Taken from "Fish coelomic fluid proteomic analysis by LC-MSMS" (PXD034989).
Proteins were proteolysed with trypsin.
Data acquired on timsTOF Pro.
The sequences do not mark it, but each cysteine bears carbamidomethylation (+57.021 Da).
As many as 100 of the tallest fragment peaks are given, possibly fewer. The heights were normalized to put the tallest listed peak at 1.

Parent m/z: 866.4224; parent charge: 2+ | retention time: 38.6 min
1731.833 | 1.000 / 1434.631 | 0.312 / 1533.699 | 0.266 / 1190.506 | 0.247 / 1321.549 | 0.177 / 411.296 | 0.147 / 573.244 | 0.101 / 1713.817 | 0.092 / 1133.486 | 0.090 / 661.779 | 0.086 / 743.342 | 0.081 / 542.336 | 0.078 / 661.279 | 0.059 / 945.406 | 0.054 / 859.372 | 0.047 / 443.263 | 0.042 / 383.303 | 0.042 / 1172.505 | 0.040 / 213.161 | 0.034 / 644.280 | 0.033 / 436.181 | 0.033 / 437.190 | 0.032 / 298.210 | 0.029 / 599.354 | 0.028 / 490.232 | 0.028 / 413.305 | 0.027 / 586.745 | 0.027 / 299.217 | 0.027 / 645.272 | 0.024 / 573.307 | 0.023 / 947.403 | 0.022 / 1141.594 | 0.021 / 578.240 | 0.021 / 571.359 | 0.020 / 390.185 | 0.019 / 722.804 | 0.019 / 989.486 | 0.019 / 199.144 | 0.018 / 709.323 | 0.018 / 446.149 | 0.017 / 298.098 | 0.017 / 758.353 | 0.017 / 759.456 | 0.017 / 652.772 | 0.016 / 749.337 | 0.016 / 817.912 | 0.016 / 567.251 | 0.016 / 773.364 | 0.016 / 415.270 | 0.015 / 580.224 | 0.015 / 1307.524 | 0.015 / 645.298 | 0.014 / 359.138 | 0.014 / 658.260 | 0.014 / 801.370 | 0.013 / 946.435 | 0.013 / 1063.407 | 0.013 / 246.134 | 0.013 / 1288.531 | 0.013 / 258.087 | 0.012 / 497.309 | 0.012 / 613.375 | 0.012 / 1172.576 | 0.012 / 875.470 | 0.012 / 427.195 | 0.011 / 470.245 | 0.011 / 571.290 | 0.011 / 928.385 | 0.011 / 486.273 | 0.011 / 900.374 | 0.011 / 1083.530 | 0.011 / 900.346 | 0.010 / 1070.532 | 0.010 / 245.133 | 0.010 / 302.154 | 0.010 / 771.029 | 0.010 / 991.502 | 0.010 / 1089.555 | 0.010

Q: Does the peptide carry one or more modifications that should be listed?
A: Negative.

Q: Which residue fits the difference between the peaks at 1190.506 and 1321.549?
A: Peak-to-peak difference 131.043; matches methionine (M), residue mass 131.040.

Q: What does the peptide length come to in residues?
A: Residues: 16.

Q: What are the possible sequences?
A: VVVLMGSTSDVAHCEK (prob. 0.99)

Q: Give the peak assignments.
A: 1731.833 precursor; 1434.631 y13; 1533.699 y14; 1190.506 y11; 1321.549 y12; 411.296 b4; 573.244 y4; 1133.486 y10; 661.779 y12²⁺ isotope; 743.342 y6; 542.336 b5; 661.279 y12²⁺; 945.406 y8; 383.303 a4; 1172.505 y11-H2O; 213.161 internal VL; 644.280 y5; 436.181 y3; 298.210 b3; 599.354 b6; 1141.594 b12-H2O; 571.359 a6; 989.486 b10; 199.144 b2; 298.098 internal HC; 758.353 y14-H2O²⁺; 567.251 y10²⁺; 928.385 y8-NH3; 245.133 internal LM; 302.154 internal LMG

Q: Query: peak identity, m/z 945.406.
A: Peak m/z 945.406 -> y8: the last 8 residues (SDVAHCEK), charge 1+.

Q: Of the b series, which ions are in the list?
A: b2, b3, b4, b5, b6 and b10.

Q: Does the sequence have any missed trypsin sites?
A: No missed sites.